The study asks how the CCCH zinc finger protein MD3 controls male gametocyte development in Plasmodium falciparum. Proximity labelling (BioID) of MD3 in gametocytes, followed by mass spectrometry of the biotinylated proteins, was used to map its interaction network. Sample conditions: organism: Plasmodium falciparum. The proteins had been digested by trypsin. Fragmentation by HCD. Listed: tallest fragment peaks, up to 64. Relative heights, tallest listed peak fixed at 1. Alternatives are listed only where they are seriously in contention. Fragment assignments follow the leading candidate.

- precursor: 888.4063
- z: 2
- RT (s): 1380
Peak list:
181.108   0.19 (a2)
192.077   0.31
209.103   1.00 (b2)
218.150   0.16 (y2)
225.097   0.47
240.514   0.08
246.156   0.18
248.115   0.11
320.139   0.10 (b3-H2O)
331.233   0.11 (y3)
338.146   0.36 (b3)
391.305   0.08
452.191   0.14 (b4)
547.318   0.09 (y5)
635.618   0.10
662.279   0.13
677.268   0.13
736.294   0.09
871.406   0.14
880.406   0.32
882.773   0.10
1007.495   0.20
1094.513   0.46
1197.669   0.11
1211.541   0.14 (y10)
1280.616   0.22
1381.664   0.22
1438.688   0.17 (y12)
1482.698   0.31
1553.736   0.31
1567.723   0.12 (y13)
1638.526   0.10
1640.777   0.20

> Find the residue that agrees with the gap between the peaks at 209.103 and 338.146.
Gap 129.043: glutamate (E), residue mass 129.043.

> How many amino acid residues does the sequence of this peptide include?
15 amino acid residues.

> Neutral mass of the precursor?
1774.798 Da = 2 × (m/z − 1.00728).

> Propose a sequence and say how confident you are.
AHENLEEYNETDLAK
Chance of being right: 0.99